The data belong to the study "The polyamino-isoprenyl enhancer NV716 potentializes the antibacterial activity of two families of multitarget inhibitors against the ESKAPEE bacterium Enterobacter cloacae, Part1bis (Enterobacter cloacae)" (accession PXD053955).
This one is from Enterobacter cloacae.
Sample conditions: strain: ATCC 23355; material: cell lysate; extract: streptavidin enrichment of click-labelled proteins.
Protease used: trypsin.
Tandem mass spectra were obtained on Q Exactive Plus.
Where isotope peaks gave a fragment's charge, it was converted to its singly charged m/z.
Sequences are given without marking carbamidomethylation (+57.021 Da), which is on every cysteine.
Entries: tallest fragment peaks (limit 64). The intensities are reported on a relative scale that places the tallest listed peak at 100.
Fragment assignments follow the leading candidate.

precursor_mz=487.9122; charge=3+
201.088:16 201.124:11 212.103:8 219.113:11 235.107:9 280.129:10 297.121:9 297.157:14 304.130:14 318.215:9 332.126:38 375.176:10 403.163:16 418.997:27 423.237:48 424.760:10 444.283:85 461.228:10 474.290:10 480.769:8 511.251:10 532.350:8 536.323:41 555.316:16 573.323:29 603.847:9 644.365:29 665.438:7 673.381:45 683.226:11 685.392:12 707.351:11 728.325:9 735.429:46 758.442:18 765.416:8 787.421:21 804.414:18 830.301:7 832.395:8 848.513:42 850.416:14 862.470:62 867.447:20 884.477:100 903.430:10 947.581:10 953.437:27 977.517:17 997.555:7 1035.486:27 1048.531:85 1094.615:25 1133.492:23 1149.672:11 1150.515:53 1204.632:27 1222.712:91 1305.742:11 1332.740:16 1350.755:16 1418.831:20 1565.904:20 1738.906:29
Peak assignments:
297.16	y4++
707.35	y5 +N
804.41	y6 +P
1048.53	y8 +PF
1204.63	y10 +GV
511.25	b5
297.12	b3-H2O
Leading candidate: EQGVPFPNDFRR, 0.90
Mass error: -0.9 ppm
Cleavages seen: 6 of 11
Measured neutral mass: 1460.715 Da